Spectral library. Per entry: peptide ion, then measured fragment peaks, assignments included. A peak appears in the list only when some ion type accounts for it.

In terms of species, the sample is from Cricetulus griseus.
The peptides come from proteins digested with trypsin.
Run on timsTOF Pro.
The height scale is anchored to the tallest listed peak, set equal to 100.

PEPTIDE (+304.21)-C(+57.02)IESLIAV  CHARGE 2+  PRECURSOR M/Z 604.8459
794.402 (100) [b4]
776.390 (69) [b4-H2O]
707.369 (64) [b3]
465.245 (42) [b1]
907.494 (28) [b5]
578.331 (23) [b2]
766.410 (21) [a4]
889.486 (13) [b5-H2O]
879.495 (11) [a5]
118.087 (7) [y1]
550.340 (7) [a2]
679.379 (6) [a3]
305.213 (2) [tag ion]
How sure: highly likely, 95%

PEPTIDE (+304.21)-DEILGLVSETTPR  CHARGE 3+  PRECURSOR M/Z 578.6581
662.365 (100) [b3]
549.285 (50) [b2]
832.474 (35) [b5]
690.338 (21) [y6]
420.239 (12) [b1]
175.120 (9) [y1]
255.145 (9) [y2-NH3]
775.460 (8) [b4]
959.517 (7) [y9]
521.286 (7) [a2]
1072.607 (7) [y10]
603.318 (7) [y5]
902.487 (5) [y8]
789.410 (5) [y7]
272.171 (5) [y2]
672.326 (4) [y6-H2O]
How sure: almost certain, 99%

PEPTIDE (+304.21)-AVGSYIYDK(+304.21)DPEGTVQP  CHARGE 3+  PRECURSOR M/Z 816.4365
1720.938 (100) [b10]
136.077 (46) [imm. Y]
1605.912 (43) [b9]
2105.097 (37) [b14]
782.438 (36) [b5]
2087.098 (17) [b14-H2O]
2332.227 (16) [b16]
974.030 (14) [b12 2+]
895.520 (13) [b6]
619.370 (10) [b4]
2204.203 (10) [b15]
2176.171 (8) [a15]
2186.189 (8) [b15-H2O]
612.298 (7) [y6-H2O]
532.344 (5) [b3]
1044.053 (5) [b14-H2O 2+]
764.436 (5) [b5-H2O]
601.367 (4) [b4-H2O]
376.248 (4) [b1]
663.361 (4) [int. DK(+304.21)D]
How sure: almost certain, 98%

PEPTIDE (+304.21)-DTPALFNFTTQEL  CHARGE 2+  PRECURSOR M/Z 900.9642
120.082 (100) [imm. F]
802.463 (81) [b5]
689.384 (36) [b4]
949.540 (31) [b6]
1063.573 (27) [b7]
1800.945 (16) [precursor]
490.251 (14) [y4]
1394.722 (13) [b10-H2O]
389.206 (9) [y3]
How sure: almost certain, 99%